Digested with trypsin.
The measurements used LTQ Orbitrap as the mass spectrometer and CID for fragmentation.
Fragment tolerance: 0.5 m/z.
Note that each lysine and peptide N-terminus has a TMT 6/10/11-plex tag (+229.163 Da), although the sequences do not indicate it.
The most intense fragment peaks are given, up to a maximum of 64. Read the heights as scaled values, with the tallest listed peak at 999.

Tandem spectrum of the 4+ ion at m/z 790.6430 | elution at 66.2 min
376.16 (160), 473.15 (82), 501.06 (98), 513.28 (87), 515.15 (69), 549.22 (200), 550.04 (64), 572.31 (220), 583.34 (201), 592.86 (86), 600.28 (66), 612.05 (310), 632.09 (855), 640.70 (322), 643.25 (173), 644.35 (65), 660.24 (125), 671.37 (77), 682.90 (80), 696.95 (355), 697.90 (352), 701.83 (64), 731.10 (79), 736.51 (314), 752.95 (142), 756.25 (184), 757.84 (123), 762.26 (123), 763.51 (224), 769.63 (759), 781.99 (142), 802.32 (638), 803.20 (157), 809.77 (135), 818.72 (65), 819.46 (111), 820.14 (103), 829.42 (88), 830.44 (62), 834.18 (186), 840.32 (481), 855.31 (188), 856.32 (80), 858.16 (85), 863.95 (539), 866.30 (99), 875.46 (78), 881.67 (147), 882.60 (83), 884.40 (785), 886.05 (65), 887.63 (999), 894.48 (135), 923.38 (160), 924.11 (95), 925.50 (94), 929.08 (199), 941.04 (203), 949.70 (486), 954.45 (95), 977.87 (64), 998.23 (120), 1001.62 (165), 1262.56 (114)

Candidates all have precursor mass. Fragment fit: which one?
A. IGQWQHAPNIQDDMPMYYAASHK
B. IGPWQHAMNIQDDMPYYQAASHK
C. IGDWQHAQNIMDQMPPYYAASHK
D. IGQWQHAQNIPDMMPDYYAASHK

C; IGDWQHAQNIMDQMPPYYAASHK.

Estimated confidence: 99%
Ions assigned: [(376.16, "y1"), (513.28, "y2"), (515.15, "b3"), (600.28, "y3"), (632.09, "y9^2"), (640.70, "b9^2"), (671.37, "y4"), (696.95, "b10^2"), (762.26, "b11^2"), (818.72, "y12^2"), (820.14, "b12^2"), (829.42, "b5"), (884.40, "y13^2 or b13^2"), (929.08, "b22^3"), (949.70, "b14^2"), (998.23, "y15^2 or b15^2"), (1262.56, "y9 or b9-NH3")]